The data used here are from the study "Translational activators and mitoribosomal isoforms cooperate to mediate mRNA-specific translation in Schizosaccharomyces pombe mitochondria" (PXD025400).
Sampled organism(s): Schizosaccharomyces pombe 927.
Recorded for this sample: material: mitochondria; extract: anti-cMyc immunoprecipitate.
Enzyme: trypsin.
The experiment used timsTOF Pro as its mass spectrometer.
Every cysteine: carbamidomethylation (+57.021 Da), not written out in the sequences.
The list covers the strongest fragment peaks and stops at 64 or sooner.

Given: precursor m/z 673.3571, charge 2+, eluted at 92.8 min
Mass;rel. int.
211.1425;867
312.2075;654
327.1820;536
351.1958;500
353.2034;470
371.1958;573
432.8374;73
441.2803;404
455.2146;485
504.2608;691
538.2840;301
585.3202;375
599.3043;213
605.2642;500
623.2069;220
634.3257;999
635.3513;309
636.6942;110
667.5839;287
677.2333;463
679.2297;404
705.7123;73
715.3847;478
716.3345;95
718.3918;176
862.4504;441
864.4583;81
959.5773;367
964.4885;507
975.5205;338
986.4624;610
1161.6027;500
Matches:
#1 AIADIEVPWFGK, fairly confident, 90%
Mods: none; Formula: C65H96N14O17; Bond coverage: 5 of 11; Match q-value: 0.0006; Organism: Schizosaccharomyces pombe
Assignments:
y(5)	634.3257
b(4)	371.1958
y(3)	351.1958
y(10)	1161.6027
y(7)	862.4504
y(8)	975.5205